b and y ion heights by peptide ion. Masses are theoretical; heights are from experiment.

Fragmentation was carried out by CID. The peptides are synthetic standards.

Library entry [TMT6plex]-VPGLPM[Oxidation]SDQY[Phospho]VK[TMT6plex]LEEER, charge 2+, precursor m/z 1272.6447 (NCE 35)
426.291	10	b2
433.204	20	y3
483.313	40	b3
562.247	30	y4
596.397	190	b4
675.331	40	y5
840.485	20	b6
926.424	60	y12 2+
927.517	20	b7
935.483	10	b12 2+
974.950	80	y13 2+
992.025	30	b13 2+
1031.492	30	y14 2+
1032.589	80	y6
1042.544	220	b8
1056.546	10	b14 2+
1060.003	769	y15 2+
1108.529	999	y16 2+
1121.068	70	b15 2+
1131.657	50	y7
1170.603	90	b9
1185.589	70	b16 2+
1374.687	20	y8
1413.632	10	b10
1502.745	130	y9
1512.701	20	b11
1617.772	20	y10
1704.804	40	y11
1851.840	30	y12
1869.959	10	b12
1948.892	150	y13
1983.043	20	b13

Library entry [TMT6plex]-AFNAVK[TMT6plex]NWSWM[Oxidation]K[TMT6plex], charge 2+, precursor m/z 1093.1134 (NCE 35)
732.424	999	b5
982.502	999	y5
1203.725	500	b7
1389.804	999	b8
1453.803	500	y7

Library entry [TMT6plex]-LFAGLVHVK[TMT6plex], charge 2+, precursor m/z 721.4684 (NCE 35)
343.254	390	b1
356.239	10	y4 2+
376.276	819	y1
441.292	20	y6 2+
475.344	679	y2
476.811	100	y7 2+
484.300	90	b7 2+
490.323	450	b2
533.834	90	b8 2+
550.345	100	y8 2+
561.360	400	b3
612.403	999	y3
618.381	360	b4
711.471	460	y4
731.465	569	b5
824.556	120	y5
830.534	939	b6
881.577	509	y6
952.614	400	y7
967.593	569	b7
1066.661	470	b8
1099.682	609	y8

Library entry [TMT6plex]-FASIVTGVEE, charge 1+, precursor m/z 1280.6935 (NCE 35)
377.239	30	b1
448.276	100	b2
535.308	240	b3
648.392	400	b4
746.393	20	y7
747.460	649	b5
848.508	400	b6
904.462	20	y9
905.529	480	b7
1004.598	999	b8
1133.640	699	b9

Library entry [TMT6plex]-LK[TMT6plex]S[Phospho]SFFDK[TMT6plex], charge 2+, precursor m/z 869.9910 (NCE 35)
343.254	20	b1
376.276	999	y1
491.303	60	y2
624.843	40	b6 2+
638.371	80	y3
682.357	140	b7 2+
698.868	40	y7 2+
700.512	170	b2
785.440	120	y4
954.543	10	b4
1039.470	40	y6
1101.611	40	b5
1248.679	40	b6
1363.706	460	b7